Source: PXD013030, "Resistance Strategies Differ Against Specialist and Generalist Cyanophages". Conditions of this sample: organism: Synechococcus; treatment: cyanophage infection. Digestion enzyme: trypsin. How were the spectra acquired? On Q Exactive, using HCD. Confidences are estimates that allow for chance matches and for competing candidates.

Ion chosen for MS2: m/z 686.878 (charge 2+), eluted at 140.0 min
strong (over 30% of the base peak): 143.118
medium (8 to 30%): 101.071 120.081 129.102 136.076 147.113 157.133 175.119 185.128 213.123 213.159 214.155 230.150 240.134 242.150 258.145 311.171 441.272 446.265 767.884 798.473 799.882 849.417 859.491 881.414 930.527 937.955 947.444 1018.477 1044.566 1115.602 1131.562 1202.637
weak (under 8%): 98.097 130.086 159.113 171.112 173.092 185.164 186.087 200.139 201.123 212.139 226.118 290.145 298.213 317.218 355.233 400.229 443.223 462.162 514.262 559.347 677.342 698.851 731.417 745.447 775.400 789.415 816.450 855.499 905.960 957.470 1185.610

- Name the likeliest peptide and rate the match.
  #1 (cam)-LSANANSVLEAVK, 85%

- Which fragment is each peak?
  147.113  y(1)
317.218  y(3)
446.265  y(4)
559.347  y(5)
745.447  y(7)
859.491  y(8)
930.527  y(9)
1044.566  y(10)
1115.602  y(11)
1202.637  y(12)
171.112  b(1)
258.145  b(2)
443.223  b(4)
514.262  b(5)
129.102  y(1)-18
130.086  y(1)-17
1185.610  y(12)-17
240.134  b(2)-18
311.171  b(3)-18
143.118  a(1)
230.150  a(2)
185.164  internal VL-28
186.087  internal AN
213.159  internal VL